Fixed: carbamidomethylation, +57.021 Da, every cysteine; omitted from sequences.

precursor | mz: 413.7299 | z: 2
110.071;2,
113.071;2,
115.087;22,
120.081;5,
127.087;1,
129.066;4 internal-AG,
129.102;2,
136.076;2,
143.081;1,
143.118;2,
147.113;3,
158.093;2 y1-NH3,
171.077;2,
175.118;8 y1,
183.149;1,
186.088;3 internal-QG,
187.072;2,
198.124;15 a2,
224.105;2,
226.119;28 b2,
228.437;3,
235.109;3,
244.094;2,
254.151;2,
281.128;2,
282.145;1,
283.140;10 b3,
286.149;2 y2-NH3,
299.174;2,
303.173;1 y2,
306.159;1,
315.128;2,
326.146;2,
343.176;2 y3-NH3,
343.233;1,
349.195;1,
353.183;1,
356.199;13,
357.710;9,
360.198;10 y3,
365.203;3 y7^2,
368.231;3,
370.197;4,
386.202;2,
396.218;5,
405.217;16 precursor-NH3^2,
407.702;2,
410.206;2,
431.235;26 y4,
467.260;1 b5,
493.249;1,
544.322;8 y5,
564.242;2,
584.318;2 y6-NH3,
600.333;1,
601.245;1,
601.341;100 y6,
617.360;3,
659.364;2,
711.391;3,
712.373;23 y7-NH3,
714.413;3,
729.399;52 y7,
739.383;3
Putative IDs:
1. PQGIAGQR (50%)
2. PQGLAGQR (50%)
The sequence fits with Ile and with Leu.
Neutral mass: 825.445 Da

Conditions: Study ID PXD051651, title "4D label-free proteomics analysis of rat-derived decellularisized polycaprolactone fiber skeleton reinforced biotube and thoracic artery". Organism of origin: Rattus norvegicus. Recorded for this sample: material: decellularized polycaprolactone fiber reinforced biotube. The peptides come from proteins digested with trypsin. The mass spectrometer used was Orbitrap Fusion, with HCD as the fragmentation method.